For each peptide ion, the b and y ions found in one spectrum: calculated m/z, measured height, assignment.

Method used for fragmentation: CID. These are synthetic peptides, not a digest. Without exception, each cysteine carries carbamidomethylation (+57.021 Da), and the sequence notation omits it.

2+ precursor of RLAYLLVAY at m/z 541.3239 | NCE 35
450.787|999 <b8^2+>
829.529|588 <b7>
415.268|420 <b7^2+>
900.567|353 <b8>
253.118|306 <y2>
182.081|175 <y1>
730.461|154 <b6>
352.187|69 <y3>
617.377|41 <b5>
465.271|39 <y4>
365.734|23 <b6^2+>
504.293|15 <b4>
578.355|13 <y5>
341.230|7 <b3>
741.418|6 <y6>
925.539|1 <y8>
270.192|1 <b2>
812.455|1 <y7>
309.192|1 <b5^2+>

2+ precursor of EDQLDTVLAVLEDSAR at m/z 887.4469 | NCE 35
690.342|999 <y6>
973.531|790 <y9>
860.447|691 <y8>
789.410|634 <y7>
1084.552|466 <b10>
577.258|408 <y5>
801.362|308 <b7>
985.484|297 <b9>
1197.636|265 <b11>
765.412|259 <y14^2+>
914.447|212 <b8>
1173.647|175 <y11>
1288.674|155 <y12>
1072.600|154 <y10>
448.215|128 <y4>
1326.679|117 <b12>
333.188|96 <y3>
702.294|90 <b6>
1441.706|75 <b13>
1528.738|65 <b14>
1401.758|59 <y13>
601.246|53 <b5>
1529.817|52 <y14>
1599.775|46 <b15>
487.269|46 <y9^2+>
373.135|38 <b3>
486.219|34 <b4>
587.327|23 <y11^2+>
701.383|20 <y13^2+>
644.841|18 <y12^2+>
1644.844|14 <y15>
822.926|1 <y15^2+>

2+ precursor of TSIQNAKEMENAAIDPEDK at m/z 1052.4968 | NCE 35
488.235|999 <y4>
1616.758|953 <b15>
1501.732|350 <b14>
603.262|258 <y5>
1361.589|257 <y12>
1232.546|200 <y11>
972.463|162 <y9>
787.383|151 <y7>
1489.684|140 <y13>
958.457|139 <y17^2+>
1101.506|127 <y10>
1388.647|102 <b13>
1003.488|99 <b9>
872.447|96 <b8>
858.420|93 <y8>
1001.973|92 <y18^2+>
1132.530|87 <b10>
1560.721|85 <y14>
615.310|77 <b6>
1317.610|74 <b12>
716.346|70 <y6>
1674.764|70 <y15>
901.915|64 <y16^2+>
743.405|60 <b7>
979.444|54 <b18^2+>
745.346|39 <y13^2+>
1246.573|39 <b11>
544.273|28 <b5>
1842.854|26 <b17>
391.182|21 <y3>
751.369|19 <b14^2+>
808.883|18 <b15^2+>
659.309|17 <b12^2+>
430.230|16 <b4>
857.409|15 <b16^2+>
681.298|11 <y12^2+>
502.247|8 <b9^2+>
1802.823|7 <y16>
1957.881|6 <b18>
1713.811|3 <b16>

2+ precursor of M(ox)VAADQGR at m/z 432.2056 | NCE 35
617.300|999 <y6>
546.263|470 <y5>
247.111|353 <b2>
318.148|324 <b3>
475.226|252 <y4>
360.199|170 <y3>
504.212|122 <b5>
389.185|111 <b4>
232.140|61 <y2>
175.119|46 <y1>
716.369|45 <y7>
309.154|30 <y6^2+>
689.292|20 <b7>
632.271|8 <b6>

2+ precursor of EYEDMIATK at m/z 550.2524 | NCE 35
319.198|999 <y3>
432.282|530 <y4>
678.349|387 <y6>
563.322|249 <y5>
404.199|219 <y7^2+>
248.160|181 <y2>
807.392|161 <y7>
293.113|28 <b2>
781.307|24 <b6>
485.731|19 <y8^2+>
422.156|17 <b3>
953.392|17 <b8>
970.455|17 <y8>
668.223|9 <b5>
852.344|9 <b7>
282.165|1 <y5^2+>

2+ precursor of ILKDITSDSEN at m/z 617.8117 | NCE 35
583.381|999 <b5>
684.429|779 <b6>
652.242|702 <y6>
1008.448|618 <y9>
551.785|564 <b10^2+>
1102.563|454 <b10>
551.194|447 <y5>
886.488|442 <b8>
771.461|298 <b7>
227.175|186 <b2>
973.520|186 <b9>
880.353|185 <y8>
349.135|115 <y3>
470.297|106 <b4>
464.162|97 <y4>
487.264|87 <b9^2+>
561.270|65 <y10^2+>
1121.532|58 <y10>
355.270|56 <b3>
765.326|46 <y7>
262.103|35 <y2>
443.748|27 <b8^2+>
504.728|25 <y9^2+>
386.234|6 <b7^2+>

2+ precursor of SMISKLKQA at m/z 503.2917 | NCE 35
458.768|999 <b8^2+>
459.293|626 <y4>
787.504|89 <y7>
394.255|55 <y7^2+>
788.470|52 <b7>
219.080|50 <b2>
916.528|46 <b8>
674.420|42 <y6>
394.739|32 <b7^2+>
419.196|29 <b4>
274.149|28 <b5^2+>
332.164|24 <b3>
587.388|24 <y5>
918.544|21 <y8>
660.375|20 <b6>
218.114|18 <y2>
346.208|15 <y3>
547.291|15 <b5>
230.150|12 <y4^2+>
294.197|3 <y5^2+>

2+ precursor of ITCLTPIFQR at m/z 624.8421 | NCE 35
660.383|999 <y5>
761.430|579 <y6>
517.776|511 <y8^2+>
589.301|289 <b5>
874.515|198 <y7>
488.254|176 <b4>
375.170|151 <b3>
1034.545|132 <y8>
568.300|131 <y9^2+>
450.246|75 <y3>
799.438|40 <b7>
1074.565|35 <b9>
303.178|29 <y2>
215.139|27 <b2>
946.507|20 <b8>
563.330|15 <y4>
1135.593|10 <y9>
686.354|7 <b6>
381.219|3 <y6^2+>
330.695|3 <y5^2+>

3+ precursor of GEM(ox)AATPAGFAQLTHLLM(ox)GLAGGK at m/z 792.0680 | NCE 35
899.488|999 <y18^2+>
950.011|983 <y19^2+>
985.530|559 <y20^2+>
1021.049|519 <y21^2+>
1012.561|229 <y10>
577.229|98 <b6>
476.181|89 <b5>
1094.566|88 <y22^2+>
1022.006|72 <b20^2+>
334.107|54 <b3>
405.144|47 <b4>
815.443|46 <y16^2+>
677.879|35 <y13^2+>
850.961|30 <y17^2+>
1086.035|30 <b22^2+>
762.418|22 <y8>
1057.524|22 <b21^2+>
750.351|19 <b15^2+>
713.398|18 <y14^2+>
1114.546|16 <b23^2+>
1113.609|15 <y11>
674.281|12 <b7>
649.334|12 <y7>
745.319|12 <b8>
936.953|10 <b18^2+>
863.435|9 <b17^2+>
875.502|9 <y9>
557.308|8 <y11^2+>
502.298|8 <y6>
965.464|8 <b19^2+>
506.784|7 <y10^2+>
332.193|7 <y4>
445.277|4 <y5>
806.893|4 <b16^2+>
1226.693|4 <y12>
325.171|3 <y7^2+>
1261.588|3 <b13>
802.340|2 <b9>
261.156|2 <y3>
438.255|2 <y9^2+>
251.653|2 <y6^2+>
1499.695|2 <b15>
1362.636|1 <b14>
1354.751|1 <y13>
1148.504|1 <b12>
1425.788|1 <y14>